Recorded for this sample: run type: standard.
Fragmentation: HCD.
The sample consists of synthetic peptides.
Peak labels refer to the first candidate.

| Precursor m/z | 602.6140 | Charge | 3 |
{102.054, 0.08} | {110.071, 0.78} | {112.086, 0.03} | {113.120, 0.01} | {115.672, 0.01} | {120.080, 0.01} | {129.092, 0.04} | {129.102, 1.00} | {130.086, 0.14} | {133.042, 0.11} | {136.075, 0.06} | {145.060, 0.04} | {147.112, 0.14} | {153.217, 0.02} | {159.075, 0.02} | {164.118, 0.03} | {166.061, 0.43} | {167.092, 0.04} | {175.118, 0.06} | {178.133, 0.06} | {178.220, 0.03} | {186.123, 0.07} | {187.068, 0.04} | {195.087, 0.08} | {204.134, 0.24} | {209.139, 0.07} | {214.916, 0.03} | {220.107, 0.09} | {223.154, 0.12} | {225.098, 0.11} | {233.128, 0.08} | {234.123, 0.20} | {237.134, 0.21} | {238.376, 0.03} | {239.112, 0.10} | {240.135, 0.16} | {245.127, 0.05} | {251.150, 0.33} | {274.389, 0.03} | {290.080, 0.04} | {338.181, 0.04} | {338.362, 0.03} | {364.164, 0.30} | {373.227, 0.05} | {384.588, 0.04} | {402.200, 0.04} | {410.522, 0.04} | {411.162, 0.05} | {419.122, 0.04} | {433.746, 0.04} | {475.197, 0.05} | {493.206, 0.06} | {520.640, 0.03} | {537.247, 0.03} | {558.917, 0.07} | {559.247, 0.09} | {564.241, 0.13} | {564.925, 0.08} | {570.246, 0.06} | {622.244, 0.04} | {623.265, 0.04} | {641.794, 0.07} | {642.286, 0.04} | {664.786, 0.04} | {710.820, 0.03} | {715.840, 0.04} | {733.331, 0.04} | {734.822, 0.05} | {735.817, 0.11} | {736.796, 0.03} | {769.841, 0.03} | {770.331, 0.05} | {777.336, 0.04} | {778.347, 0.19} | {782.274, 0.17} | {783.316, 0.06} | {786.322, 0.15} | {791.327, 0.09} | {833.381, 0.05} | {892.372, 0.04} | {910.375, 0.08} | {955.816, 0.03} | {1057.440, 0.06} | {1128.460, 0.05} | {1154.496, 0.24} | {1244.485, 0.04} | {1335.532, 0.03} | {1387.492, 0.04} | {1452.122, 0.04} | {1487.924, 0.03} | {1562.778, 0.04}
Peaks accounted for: 147.11 is y1 +K, 204.13 is y2 +G, 364.16 is y3 +C[+57.0215], 493.21 is y4 +E, 622.24 is y5 +E, 782.27 is y6 +C[+57.0215], 910.38 is y7 +K, 1057.44 is y8 +F, 1154.50 is y9 +P, 641.79 is y10^2+ +K, 734.82 is y12^2+ +GE, 778.35 is y13^2+ +S, 251.15 is b2 +IH, 338.18 is b3 +S, 129.10 is y1-H2O, 130.09 is y1-NH3, 186.12 is y2-H2O, 475.20 is y4-H2O, 892.37 is y7-H2O, 769.84 is y13-NH3^2+, 223.15 is a2, 402.20 is internal SGEK, 411.16 is internal HSGE, 419.12 is internal C[+57.0215]EE, 102.05 is E immonium, 110.07 is H immonium, 120.08 is F immonium, 133.04 is C(cam) immonium
Top candidate: IHSGEKPFKC[+57.0215]EEC[+57.0215]GK
Match probability: 0.99
Mods: carbamidomethylation on C10 and carbamidomethylation on C13
Bond coverage: 12 of 14
Measured neutral mass: 1804.820 Da
Order not shown by the fragments: I1-H2, G4-E5